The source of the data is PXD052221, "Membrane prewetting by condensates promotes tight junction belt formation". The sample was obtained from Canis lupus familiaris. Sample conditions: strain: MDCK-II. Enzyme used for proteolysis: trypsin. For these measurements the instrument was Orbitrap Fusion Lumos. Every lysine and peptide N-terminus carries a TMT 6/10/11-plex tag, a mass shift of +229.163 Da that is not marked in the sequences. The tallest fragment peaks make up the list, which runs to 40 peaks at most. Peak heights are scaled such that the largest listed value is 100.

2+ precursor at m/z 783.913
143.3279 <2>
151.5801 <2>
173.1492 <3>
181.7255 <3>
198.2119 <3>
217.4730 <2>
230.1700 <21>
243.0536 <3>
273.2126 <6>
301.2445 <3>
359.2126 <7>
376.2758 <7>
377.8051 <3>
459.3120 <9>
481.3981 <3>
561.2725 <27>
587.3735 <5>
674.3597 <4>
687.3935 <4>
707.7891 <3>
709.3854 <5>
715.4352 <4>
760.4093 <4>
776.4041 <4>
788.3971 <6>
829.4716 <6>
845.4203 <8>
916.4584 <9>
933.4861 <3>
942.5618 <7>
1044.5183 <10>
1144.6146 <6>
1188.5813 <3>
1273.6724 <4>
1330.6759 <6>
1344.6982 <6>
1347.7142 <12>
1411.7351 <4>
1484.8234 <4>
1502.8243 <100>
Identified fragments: {"376.2758": "y(1)", "359.2126": "b(1)", "561.2725": "b(3)", "674.3597": "b(4)", "788.3971": "b(5)", "845.4203": "b(6)", "916.4584": "b(7)", "1044.5183": "b(8)", "459.3120": "y(2)-64", "587.3735": "y(3)-64", "715.4352": "y(5)-64", "829.4716": "y(6)-64", "942.5618": "y(7)-64", "1144.6146": "y(9)-64", "760.4093": "a(5)", "230.1700": "cleaved tag"}
ID: ESDLNGAQM(+15.99)K (high)
Formula: C59[13C]8H113N15[15N]2O23S
Calculated mass: 1565.8125 Da
Matched intensity: 42%
Taxon: Canis lupus
Stretches of unproven order: S2-D3